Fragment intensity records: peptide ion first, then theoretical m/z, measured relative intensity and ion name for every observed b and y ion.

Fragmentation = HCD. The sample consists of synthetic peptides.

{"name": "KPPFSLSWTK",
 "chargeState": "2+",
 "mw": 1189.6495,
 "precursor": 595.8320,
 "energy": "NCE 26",
 "msms": [[147.113, 4, "y1"], [226.155, 10, "b2"], [248.160, 3, "y2"], [483.258, 6, "y8 2+"], [521.272, 1, "y4"], [522.779, 2, "b9 2+"], [531.785, 100, "y9 2+"], [721.388, 2, "y6"], [757.424, 1, "b7"], [868.456, 2, "y7"], [943.504, 3, "b8"], [965.509, 38, "y8"], [1044.551, 4, "b9"], [1062.562, 17, "y9"]]}

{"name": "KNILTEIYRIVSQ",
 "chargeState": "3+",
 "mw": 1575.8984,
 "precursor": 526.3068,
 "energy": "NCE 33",
 "msms": [[147.076, 77, "y1"], [234.108, 100, "y2"], [243.145, 10, "b2"], [285.684, 2, "b5 2+"], [333.177, 3, "y3"], [356.229, 21, "b3"], [439.758, 2, "y7 2+"], [469.313, 21, "b4"], [566.330, 66, "b9 2+"], [570.361, 11, "b5"], [602.362, 15, "y5"], [622.872, 52, "b10 2+"], [672.406, 41, "b11 2+"], [699.404, 35, "b6"], [715.922, 23, "b12 2+"], [765.425, 46, "y6"], [812.488, 6, "b7"], [878.509, 11, "y7"], [1007.552, 3, "y8"], [1244.736, 1, "b10"]]}

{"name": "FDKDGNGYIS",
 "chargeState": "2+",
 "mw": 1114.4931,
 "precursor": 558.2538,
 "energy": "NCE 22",
 "msms": [[106.050, 11, "y1"], [219.134, 45, "y2"], [263.103, 9, "b2"], [367.659, 2, "b7 2+"], [382.197, 1, "y3"], [391.198, 3, "b3"], [449.190, 47, "b8 2+"], [505.733, 32, "b9 2+"], [677.289, 4, "b6"], [725.310, 1, "y7"], [734.310, 11, "b7"], [853.405, 8, "y8"], [897.374, 100, "b8"], [968.432, 4, "y9"], [1010.458, 9, "b9"]]}

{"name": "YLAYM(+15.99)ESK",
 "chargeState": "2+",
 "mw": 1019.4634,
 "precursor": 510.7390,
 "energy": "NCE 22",
 "msms": [[234.145, 2, "y2"], [277.155, 41, "b2"], [348.192, 7, "b3"], [372.665, 2, "y6 2+"], [429.207, 3, "y7 2+"], [510.223, 4, "y4"], [673.286, 15, "y5"], [744.323, 100, "y6"], [857.407, 10, "y7"]]}

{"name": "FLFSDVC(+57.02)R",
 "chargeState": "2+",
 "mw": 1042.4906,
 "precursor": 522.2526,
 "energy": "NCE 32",
 "msms": [[175.119, 5, "y1"], [261.160, 18, "b2"], [335.150, 2, "y2"], [434.218, 18, "y3"], [549.245, 11, "y4"], [636.277, 40, "y5"], [783.345, 100, "y6"], [896.429, 10, "y7"]]}

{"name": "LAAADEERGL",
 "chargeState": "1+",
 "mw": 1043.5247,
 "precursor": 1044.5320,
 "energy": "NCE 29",
 "msms": [[185.128, 2, "b2"], [256.166, 6, "b3"], [327.203, 3, "b4"], [345.224, 32, "y3"], [442.230, 6, "b5"], [474.267, 49, "y4"], [571.272, 5, "b6"], [603.310, 100, "y5"], [700.315, 7, "b7"], [718.337, 6, "y6"], [789.374, 4, "y7"], [856.416, 38, "b8"], [860.411, 6, "y8"], [913.437, 7, "b9"], [931.448, 59, "y9"]]}

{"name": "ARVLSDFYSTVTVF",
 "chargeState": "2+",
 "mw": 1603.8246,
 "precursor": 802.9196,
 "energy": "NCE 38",
 "msms": [[166.086, 17, "y1"], [228.146, 5, "b2"], [265.155, 14, "y2"], [327.214, 2, "b3"], [395.216, 5, "b7 2+"], [440.298, 9, "b4"], [476.748, 5, "b8 2+"], [520.264, 4, "b9 2+"], [527.330, 5, "b5"], [642.357, 90, "b6"], [789.425, 100, "b7"], [952.489, 44, "b8"], [1039.521, 24, "b9"], [1140.568, 22, "b10"], [1239.637, 5, "b11"], [1340.684, 3, "b12"]]}

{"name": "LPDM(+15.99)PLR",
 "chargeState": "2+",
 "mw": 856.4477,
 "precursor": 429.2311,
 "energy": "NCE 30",
 "msms": [[175.119, 5, "y1"], [211.144, 3, "b2"], [326.171, 2, "b3"], [372.689, 100, "y6 2+"], [385.256, 16, "y3"], [532.291, 15, "y4"], [647.318, 27, "y5"], [744.371, 19, "y6"]]}